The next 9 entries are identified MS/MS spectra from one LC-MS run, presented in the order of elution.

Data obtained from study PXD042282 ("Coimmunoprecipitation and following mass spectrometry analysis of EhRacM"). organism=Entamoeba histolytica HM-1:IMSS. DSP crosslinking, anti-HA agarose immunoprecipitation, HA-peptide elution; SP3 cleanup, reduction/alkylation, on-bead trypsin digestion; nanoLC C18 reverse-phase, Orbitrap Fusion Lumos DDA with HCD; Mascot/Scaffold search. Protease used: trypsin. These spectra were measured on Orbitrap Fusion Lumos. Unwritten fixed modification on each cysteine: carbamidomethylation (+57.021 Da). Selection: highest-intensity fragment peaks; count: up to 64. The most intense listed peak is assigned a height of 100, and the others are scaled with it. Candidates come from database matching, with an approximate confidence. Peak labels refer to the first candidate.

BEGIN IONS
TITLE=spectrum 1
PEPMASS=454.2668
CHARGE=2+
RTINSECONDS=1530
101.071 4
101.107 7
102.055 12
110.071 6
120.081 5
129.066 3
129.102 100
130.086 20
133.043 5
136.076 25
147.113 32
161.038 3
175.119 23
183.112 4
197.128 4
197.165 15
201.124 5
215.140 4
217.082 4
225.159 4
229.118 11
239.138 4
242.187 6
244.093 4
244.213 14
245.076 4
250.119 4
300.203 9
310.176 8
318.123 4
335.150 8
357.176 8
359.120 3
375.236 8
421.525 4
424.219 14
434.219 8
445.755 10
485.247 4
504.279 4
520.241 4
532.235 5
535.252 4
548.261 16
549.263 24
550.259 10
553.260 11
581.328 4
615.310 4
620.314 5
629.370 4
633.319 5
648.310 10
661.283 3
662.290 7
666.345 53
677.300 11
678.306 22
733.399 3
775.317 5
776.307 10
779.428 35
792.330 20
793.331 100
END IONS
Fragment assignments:
101.107 → a(1)
102.055 → imm(E)
129.102 → y(1)-H2O
130.086 → y(1)-NH3
136.076 → imm(Y)
147.113 → y(1)
225.159 → b(2)-NH3
242.187 → b(2)
310.176 → y(2)
357.176 → internal-IEN
424.219 → y(3)
445.755 → parent-NH3++
520.241 → internal-IENY
535.252 → y(4)-H2O
553.260 → y(4)
581.328 → b(5)-NH3
666.345 → y(5)
779.428 → y(6)
Best match: KIIENYK
Estimated probability: 99%
Modifications: none | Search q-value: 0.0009 | Residues whose order the peaks leave open: none

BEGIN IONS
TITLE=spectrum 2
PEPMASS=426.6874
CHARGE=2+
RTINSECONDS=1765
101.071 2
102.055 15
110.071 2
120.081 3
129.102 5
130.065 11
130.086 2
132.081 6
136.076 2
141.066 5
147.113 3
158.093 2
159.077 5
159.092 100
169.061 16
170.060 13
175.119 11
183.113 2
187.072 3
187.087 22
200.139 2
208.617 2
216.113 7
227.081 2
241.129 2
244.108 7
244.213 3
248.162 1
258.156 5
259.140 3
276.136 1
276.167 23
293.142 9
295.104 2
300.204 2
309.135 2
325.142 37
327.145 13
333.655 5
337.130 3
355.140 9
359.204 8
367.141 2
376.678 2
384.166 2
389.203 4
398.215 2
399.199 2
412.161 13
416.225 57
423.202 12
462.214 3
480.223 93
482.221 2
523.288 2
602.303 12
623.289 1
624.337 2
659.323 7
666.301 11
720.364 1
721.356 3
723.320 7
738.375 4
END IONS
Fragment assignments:
102.055 → a(1)
158.093 → y(1)-NH3
159.077 → a(2)
159.092 → imm(W)
169.061 → b(2)-H2O
175.119 → y(1)
187.072 → b(2)
216.113 → internal-GW-CO
244.108 → internal-GW
258.156 → y(2)-H2O
259.140 → y(2)-NH3
276.167 → y(2)
325.142 → y(5)-NH3++
333.655 → y(5)++
355.140 → b(3)-H2O
359.204 → y(3)-CH4SO
412.161 → b(4)-H2O
416.225 → y(4)-CH4SO
423.202 → y(3)
462.214 → y(4)-H2O
480.223 → y(4)
602.303 → y(5)-CH4SO
659.323 → y(6)-CH4SO
666.301 → y(5)
723.320 → y(6)
Best match: EGWGM[Oxidation]TR
Estimated probability: 99%
Modifications: oxidation on M5 | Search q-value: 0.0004 | Residues whose order the peaks leave open: none

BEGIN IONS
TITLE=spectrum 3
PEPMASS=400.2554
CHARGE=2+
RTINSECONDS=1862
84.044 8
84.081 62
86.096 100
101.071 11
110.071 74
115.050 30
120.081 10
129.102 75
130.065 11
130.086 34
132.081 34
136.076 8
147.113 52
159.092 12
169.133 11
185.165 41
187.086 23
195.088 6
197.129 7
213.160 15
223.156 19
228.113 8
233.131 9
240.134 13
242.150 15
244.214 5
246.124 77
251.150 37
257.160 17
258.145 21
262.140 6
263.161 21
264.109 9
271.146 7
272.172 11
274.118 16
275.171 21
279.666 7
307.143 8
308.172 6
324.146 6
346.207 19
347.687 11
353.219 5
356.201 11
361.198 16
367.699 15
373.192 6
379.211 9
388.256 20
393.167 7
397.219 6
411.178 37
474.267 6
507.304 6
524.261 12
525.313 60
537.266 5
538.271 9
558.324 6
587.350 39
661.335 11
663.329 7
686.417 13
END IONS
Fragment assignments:
84.044 → imm(Q-NH3)
84.081 → imm(K-NH3)
86.096 → imm(L/I)
101.071 → imm(Q)
129.102 → y(1)-H2O
130.086 → y(1)-NH3
147.113 → y(1)
185.165 → a(2)
213.160 → b(2)
257.160 → y(2)-H2O
258.145 → y(2)-NH3
275.171 → y(2)
346.207 → y(3)
474.267 → y(4)
587.350 → y(5)
686.417 → y(6)
Best match: IVLQAQK
Estimated probability: 99%
Modifications: none | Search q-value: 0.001 | Residues whose order the peaks leave open: none

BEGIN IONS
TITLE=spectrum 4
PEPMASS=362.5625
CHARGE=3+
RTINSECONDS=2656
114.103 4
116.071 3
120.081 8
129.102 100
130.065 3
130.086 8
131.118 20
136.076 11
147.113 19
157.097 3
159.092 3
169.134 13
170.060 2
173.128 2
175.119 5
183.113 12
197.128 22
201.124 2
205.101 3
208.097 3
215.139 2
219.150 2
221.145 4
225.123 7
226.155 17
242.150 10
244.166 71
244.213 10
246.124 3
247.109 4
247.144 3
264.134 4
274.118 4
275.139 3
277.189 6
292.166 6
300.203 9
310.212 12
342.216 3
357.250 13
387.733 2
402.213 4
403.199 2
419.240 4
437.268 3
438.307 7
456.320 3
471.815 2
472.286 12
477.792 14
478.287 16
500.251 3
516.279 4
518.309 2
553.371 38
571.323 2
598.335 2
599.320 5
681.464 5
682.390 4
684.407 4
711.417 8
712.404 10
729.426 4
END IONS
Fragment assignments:
129.102 → y(1)-H2O
130.086 → y(1)-NH3
136.076 → imm(Y)
147.113 → y(1)
225.123 → b(2)-NH3
226.155 → y(2)-H2O
242.150 → b(2)
244.166 → y(2)
277.189 → y(5)++
310.212 → internal-PVL
357.250 → y(3)
438.307 → y(4)-H2O
456.320 → y(4)
478.287 → y(8)-NH3++
516.279 → b(4)-NH3
553.371 → y(5)
681.464 → y(6)
711.417 → b(6)-H2O
712.404 → b(6)-NH3
729.426 → b(6)
Best match: LQYKPVLPK
Estimated probability: 98%
Modifications: none | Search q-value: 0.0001 | Residues whose order the peaks leave open: L1-Q2

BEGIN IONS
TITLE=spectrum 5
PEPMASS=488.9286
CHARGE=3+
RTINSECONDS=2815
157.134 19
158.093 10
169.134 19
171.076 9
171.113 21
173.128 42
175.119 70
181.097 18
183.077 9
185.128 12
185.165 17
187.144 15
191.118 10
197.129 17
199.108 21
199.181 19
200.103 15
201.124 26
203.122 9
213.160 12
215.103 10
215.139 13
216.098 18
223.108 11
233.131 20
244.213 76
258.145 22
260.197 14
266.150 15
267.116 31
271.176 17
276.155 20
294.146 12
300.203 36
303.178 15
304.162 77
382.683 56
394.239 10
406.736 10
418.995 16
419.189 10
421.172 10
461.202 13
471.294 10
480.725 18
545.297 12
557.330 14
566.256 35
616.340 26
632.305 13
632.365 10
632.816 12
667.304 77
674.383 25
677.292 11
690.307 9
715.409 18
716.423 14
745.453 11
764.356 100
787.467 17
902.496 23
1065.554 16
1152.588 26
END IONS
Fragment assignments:
157.134 → a(2)
185.128 → b(2)
394.239 → y(6)++
674.383 → y(5)
787.467 → y(6)
902.496 → y(7)
1065.554 → y(8)
1152.588 → y(9)
Best match: IAQSYDLEEIRK
Estimated probability: 90%
Modifications: none | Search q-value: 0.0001 | Residues whose order the peaks leave open: I1-A2, E8-K12

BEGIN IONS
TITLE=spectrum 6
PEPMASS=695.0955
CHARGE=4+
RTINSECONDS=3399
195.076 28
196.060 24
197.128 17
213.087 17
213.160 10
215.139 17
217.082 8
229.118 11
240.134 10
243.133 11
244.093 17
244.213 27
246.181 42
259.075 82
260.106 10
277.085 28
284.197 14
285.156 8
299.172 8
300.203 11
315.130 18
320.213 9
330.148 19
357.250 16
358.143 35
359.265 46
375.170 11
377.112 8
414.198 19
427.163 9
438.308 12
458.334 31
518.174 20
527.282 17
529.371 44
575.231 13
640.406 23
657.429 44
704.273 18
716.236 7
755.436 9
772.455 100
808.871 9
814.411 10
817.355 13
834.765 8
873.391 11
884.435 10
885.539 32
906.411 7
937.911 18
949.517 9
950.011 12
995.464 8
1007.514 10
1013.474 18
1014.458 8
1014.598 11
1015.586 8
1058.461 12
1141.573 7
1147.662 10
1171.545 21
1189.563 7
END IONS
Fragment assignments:
197.128 → internal-PV
213.087 → b(2)-CH4SO
213.160 → internal-VI
215.139 → internal-EL-CO
217.082 → internal-SE
229.118 → internal-LD
243.133 → internal-EL
244.093 → internal-DQ
246.181 → y(2)
259.075 → b(2)-H2O
260.106 → internal-VC
277.085 → b(2)
284.197 → internal-AVL
299.172 → internal-QAV
315.130 → internal-DQA
358.143 → b(3)-H2O
359.265 → y(3)
377.112 → internal-CSE
414.198 → internal-DQAV
438.308 → internal-KPVI
458.334 → y(4)
518.174 → b(4)-H2O
529.371 → y(5)
640.406 → y(6)-NH3
657.429 → y(6)
755.436 → y(7)-NH3
772.455 → y(7)
808.871 → b(14)-H2O++
873.391 → b(15)-H2O++
885.539 → y(8)
937.911 → b(16)-H2O++
949.517 → y(17)++
950.011 → y(17)++ M+1
1058.461 → b(9)-H2O
1171.545 → b(10)-H2O
1189.563 → b(10)
Best match: EM[Oxidation]VCSEKPVIKDDSEELDQAVLVK
Estimated probability: 90%
Modifications: oxidation on M2 | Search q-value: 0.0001 | Residues whose order the peaks leave open: E1-M2, V3-K7, P8-I10, K11-E16, V23-K24

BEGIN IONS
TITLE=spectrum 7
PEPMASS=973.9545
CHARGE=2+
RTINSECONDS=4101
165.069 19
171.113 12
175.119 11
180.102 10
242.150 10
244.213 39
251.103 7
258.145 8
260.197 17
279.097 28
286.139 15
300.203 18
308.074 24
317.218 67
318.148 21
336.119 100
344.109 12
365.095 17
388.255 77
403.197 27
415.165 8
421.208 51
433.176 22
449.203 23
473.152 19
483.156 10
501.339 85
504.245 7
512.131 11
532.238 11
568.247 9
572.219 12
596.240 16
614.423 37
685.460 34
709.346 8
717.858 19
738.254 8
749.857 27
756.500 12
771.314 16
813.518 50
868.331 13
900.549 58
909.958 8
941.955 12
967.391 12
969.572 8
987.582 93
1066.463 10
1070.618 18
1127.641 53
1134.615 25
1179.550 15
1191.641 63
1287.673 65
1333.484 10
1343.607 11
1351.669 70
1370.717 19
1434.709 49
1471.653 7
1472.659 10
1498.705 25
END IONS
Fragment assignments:
171.113 → internal-GI
242.150 → internal-LAG
251.103 → a(2)
260.197 → y(2)
279.097 → b(2)
286.139 → internal-DGI
308.074 → internal-M[Oxidation]C
317.218 → y(3)
318.148 → internal-GIM[Oxidation]
336.119 → b(3)
365.095 → internal-M[Oxidation]CG
388.255 → y(4)
421.208 → a(4)
433.176 → internal-DGIM[Oxidation]
449.203 → b(4)
501.339 → y(5)
512.131 → internal-M[Oxidation]CGM[Oxidation]
532.238 → b(5)-CH4SO
568.247 → a(5)
596.240 → b(5)
614.423 → y(6)
685.460 → y(7)
717.858 → y(15)-CH4SO++
738.254 → b(6)-H2O
749.857 → y(15)++
756.500 → y(8)
813.518 → y(9)
900.549 → y(10)
941.955 → parent-CH4SO++
969.572 → y(11)-H2O
987.582 → y(11)
1070.618 → y(12)-CH4SO
1127.641 → y(13)-CH4SO
1134.615 → y(12)
1191.641 → y(13)
1287.673 → y(14)-CH4SO
1333.484 → b(13)
1351.669 → y(14)
1434.709 → y(15)-CH4SO
1498.705 → y(15)
Best match: YDGIM[Oxidation]CGM[Oxidation]SSGAAILAGLK
Estimated probability: 99%
Modifications: oxidation on M5 and oxidation on M8 | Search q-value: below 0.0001 | Residues whose order the peaks leave open: Y1-D2, L18-K19

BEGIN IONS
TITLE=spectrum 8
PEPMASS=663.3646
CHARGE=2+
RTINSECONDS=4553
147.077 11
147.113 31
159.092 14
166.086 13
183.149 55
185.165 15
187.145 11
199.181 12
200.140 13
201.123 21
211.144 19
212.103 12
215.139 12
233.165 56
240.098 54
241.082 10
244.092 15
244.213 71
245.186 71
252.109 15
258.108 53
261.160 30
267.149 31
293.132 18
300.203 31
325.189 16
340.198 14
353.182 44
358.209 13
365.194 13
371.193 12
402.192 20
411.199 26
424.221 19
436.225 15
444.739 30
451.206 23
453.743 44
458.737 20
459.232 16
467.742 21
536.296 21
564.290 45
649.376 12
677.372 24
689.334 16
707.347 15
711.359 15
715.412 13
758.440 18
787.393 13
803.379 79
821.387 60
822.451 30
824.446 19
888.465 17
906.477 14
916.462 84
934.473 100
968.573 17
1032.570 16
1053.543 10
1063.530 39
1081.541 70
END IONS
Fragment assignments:
233.165 → internal-IF-CO
240.098 → b(2)-H2O
241.082 → b(2)-NH3
245.186 → y(2)
252.109 → internal-HN
258.108 → b(2)
261.160 → internal-IF
353.182 → b(3)-H2O
365.194 → internal-HNI
371.193 → b(3)
402.192 → b(7)-H2O++
411.199 → b(7)++
424.221 → b(4)-H2O
451.206 → internal-AQHN
458.737 → b(8)-H2O++
459.232 → b(8)-NH3++
467.742 → b(8)++
689.334 → b(6)-H2O
707.347 → b(6)
803.379 → b(7)-H2O
821.387 → b(7)
906.477 → a(8)
916.462 → b(8)-H2O
934.473 → b(8)
1053.543 → a(9)
1063.530 → b(9)-H2O
1081.541 → b(9)
Best match: EQLAQHNIFLL
Estimated probability: 99%
Modifications: none | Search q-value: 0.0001 | Residues whose order the peaks leave open: E1-Q2, A4-H6

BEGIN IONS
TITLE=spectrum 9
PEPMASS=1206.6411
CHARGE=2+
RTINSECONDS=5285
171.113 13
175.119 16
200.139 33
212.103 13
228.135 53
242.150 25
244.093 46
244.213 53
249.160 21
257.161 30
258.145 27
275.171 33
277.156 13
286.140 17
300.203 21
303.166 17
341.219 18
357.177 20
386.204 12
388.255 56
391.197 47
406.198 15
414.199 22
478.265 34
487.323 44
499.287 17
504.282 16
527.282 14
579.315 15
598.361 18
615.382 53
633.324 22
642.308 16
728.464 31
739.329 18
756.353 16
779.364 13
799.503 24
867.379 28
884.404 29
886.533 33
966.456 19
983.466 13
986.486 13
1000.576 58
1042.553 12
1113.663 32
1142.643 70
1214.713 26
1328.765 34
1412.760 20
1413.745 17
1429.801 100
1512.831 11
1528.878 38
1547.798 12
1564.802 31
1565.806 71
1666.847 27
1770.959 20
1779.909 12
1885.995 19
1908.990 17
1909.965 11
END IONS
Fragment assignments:
171.113 → b(2)
200.139 → internal-QV-CO
228.135 → internal-QV
242.150 → internal-QL
244.093 → internal-DQ
257.161 → y(2)-H2O
258.145 → a(3)
275.171 → y(2)
286.140 → b(3)
341.219 → internal-IQV
357.177 → internal-IDQ
386.204 → a(4)
388.255 → y(3)
414.199 → b(4)
487.323 → y(4)
499.287 → a(5)
527.282 → b(5)
598.361 → y(5)-NH3
615.382 → y(5)
642.308 → b(6)
728.464 → y(6)
739.329 → b(7)-NH3
756.353 → b(7)
799.503 → y(7)
867.379 → b(8)-NH3
884.404 → b(8)
886.533 → y(8)
966.456 → b(9)-NH3
1000.576 → y(9)
1113.663 → y(10)
1214.713 → y(11)
1328.765 → y(12)
1412.760 → y(13)-NH3
1429.801 → y(13)
1528.878 → y(14)
1770.959 → y(16)
1885.995 → y(17)
Best match: GIDQLDNQVTNTINSAIQVIQK
Estimated probability: 99%
Modifications: none | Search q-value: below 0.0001 | Residues whose order the peaks leave open: G1-I2, Q21-K22